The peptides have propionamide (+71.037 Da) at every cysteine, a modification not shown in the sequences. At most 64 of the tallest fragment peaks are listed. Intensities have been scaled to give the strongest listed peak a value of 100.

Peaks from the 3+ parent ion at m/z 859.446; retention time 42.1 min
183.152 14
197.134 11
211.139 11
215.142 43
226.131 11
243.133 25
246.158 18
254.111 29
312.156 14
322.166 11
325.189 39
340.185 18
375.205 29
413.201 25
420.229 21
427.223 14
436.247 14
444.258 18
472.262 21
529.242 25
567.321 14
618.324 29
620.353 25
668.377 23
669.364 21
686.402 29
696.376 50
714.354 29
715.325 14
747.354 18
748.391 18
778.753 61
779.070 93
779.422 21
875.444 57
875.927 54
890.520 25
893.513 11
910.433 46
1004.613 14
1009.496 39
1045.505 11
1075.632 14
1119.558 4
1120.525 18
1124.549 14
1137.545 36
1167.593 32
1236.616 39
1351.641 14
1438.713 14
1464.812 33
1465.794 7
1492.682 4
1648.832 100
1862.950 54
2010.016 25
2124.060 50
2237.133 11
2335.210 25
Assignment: ELPLNFLTPLSDVQVYEKDEAR - confident
Modified residues: none | Molecular formula: C116H182N28O38 | Monoisotopic mass: 2575.3170 Da | Taxon: Dicentrarchus labrax | Observed mass: 2575.316 Da
Peak labels: y14 at 1648.832, y15^2 at 875.444, y16 at 1862.950, b6-H2O at 696.376, y18 at 2124.060, y7 at 910.433, a2 at 215.142, y10 at 1236.616, internal PLN at 325.189, y8 at 1009.496, y9 at 1137.545, y20^2 at 1167.593, y3 at 375.205, y5 at 618.324, y17 at 2010.016, b2 at 243.133, internal PLSD at 413.201, y9-NH3 at 1120.525, y2 at 246.158, b3 at 340.185, y6 at 747.354, b5 at 567.321, y11 at 1351.641, y19 at 2237.133, y9-H2O at 1119.558

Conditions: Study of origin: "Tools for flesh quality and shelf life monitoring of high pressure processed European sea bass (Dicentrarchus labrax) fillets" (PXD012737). The sample analysed here came from Dicentrarchus labrax. Experimental condition: run type: pooled QC. Proteins were proteolysed with trypsin. Run on TripleTOF 5600.